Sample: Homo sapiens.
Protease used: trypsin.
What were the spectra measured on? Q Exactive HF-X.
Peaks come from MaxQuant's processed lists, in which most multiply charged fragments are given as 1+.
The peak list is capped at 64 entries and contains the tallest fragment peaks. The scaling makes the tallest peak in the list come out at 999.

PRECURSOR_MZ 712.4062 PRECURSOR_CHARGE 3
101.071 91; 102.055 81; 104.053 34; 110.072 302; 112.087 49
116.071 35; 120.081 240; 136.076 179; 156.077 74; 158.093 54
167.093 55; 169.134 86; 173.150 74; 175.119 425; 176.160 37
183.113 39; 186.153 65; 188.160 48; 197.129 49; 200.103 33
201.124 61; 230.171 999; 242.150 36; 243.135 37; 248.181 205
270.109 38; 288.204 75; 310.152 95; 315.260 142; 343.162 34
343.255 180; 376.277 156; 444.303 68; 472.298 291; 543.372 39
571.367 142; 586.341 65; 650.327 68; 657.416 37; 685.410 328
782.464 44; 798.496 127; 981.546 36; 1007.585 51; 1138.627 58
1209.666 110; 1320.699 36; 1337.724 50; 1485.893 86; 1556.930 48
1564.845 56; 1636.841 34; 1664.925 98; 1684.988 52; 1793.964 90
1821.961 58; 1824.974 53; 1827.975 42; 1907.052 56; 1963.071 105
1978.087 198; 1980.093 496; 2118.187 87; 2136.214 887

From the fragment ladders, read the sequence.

Precursor (3+) at m/z 712.4062: neutral mass 2134.197 Da.

y-ion ladder, read starting at the C-terminus, from H2O plus a proton (19.018):
y1 175.119: +156.101 = R
y? 650.327: +475.208 = a gap, not read here
y? 1007.585: +357.258 = K(+229.16)
y? 1138.627: +131.042 = M
y? 1209.666: +71.039 = A
y? 1337.724: +128.058 = Q
y? 1564.845: +227.121 = maybe A + R, or L/I + N, or Q + V; order not shown
MH+ - last y ion: 570.36 = a gap, not read here

Starting from a proton (1.007), the b series reads from the N-terminus:
b1 343.255: +342.248 = L/I with the terminal +229.16
b2 472.298: +129.043 = E
b3 571.367: +99.069 = V
b4 685.410: +114.043 = N
b5 798.496: +113.086 = L/I
b? 1485.893: +687.397 = a gap, not read here
b? 1556.930: +71.037 = A
b? 1684.988: +128.058 = Q
(MH+ - H2O) less the final b ion: 432.21 = a gap, not read here

Joining the ladders at b 1684.988 and y 175.119: 276.10 = maybe E + F; order not shown

Sequence with mass gaps: [+229.1629]-LEVNLQAMK[+229.1629]AQ[gap 276.10]R. L is written for L/I.

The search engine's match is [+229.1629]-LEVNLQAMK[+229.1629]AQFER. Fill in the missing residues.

The gap of 276.10 is FE, calculated 276.111.
The whole peptide comes to 2134.197 Da, against 2134.197 measured.

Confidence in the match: near certain, 99%
Peak assignments: immonium Q at 101.071 | immonium E at 102.055 | immonium M at 104.053 | immonium R-NH3 at 112.087 | immonium F at 120.081 | y1-NH3 at 158.093 | y1 at 175.119 | cleaved tag at 230.171 | a1 at 315.260 | int EVN at 343.162 | b1 at 343.255 | a2 at 444.303 | b2 at 472.298 | a3 at 543.372 | b3 at 571.367 | y5 at 650.327 | a4 at 657.416 | b4 at 685.410 | b5 at 798.496 | y6 at 1007.585 | y7 at 1138.627 | y8 at 1209.666 | y9-NH3 at 1320.699 | y9 at 1337.724 | b9 at 1485.893 | b10 at 1556.930 | y11 at 1564.845 | b11 at 1684.988